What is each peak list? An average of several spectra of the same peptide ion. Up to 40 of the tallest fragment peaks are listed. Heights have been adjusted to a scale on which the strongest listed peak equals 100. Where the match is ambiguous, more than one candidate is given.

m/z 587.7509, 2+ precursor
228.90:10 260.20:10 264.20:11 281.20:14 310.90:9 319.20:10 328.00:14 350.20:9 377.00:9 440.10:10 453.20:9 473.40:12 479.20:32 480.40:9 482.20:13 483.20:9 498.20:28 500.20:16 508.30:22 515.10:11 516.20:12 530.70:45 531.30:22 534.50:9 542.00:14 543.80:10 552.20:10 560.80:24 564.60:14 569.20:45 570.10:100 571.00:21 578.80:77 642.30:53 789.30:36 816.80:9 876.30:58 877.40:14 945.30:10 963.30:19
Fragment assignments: y3 at 319.20; y4 at 479.20; y5 at 642.30; y6 at 789.30; y7 at 876.30; y8 at 963.30; y8^2 at 482.20; y9^2 at 530.70; b5-18 at 515.10; b5-17 at 516.20; prec-18^2 at 578.80; y4 13C at 480.40; y7 13C at 877.40
Possible peptides:
* NPSSFYC(cam)SGR - 0.99
Modified residues: carbamidomethylation on C7
Molecular formula: C49H71N15O17S
Theoretical neutral mass: 1173.4873 Da
Share of listed intensity explained: 45%
Bond coverage: 7 of 9
Protein match: Estradiol 17-beta-dehydrogenase 2 (Hsd17b2, Q62730)
Organism: Rattus norvegicus
Order taken from the database: S8-R10

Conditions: Derived from Rattus norvegicus. The data were collected using CID fragmentation. Fragments were measured at unit resolution, so match them within 0.5 m/z.